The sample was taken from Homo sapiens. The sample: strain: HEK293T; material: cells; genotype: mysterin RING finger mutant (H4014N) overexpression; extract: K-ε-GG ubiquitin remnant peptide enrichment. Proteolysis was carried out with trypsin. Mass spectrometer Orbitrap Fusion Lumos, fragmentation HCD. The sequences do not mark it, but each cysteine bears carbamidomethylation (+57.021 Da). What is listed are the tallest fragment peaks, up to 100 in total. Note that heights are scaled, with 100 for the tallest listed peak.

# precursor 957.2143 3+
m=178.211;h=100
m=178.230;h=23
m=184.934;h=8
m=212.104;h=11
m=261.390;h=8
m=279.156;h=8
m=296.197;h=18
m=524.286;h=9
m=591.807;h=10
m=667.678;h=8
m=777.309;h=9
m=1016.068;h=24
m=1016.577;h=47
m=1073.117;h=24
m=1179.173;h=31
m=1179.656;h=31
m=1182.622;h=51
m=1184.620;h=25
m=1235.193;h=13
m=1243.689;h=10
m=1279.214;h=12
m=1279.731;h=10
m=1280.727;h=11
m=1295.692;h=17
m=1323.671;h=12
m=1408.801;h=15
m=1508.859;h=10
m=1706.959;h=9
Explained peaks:
* 1182.62 = y8
* 1016.58 = y16++ isotope
* 1179.17 = y20++
* 1016.07 = y16++
* 296.20 = b3-H2O
* 1295.69 = y9
* 1408.80 = y10
* 591.81 = y8++
* 1706.96 = y13
* 524.29 = internal-PNIQA
First choice: VTIAQGGVLPNIQAVLLPK(+114.04)K(+114.04)TESHK
How sure: unlikely
Observed mass: 2868.621 Da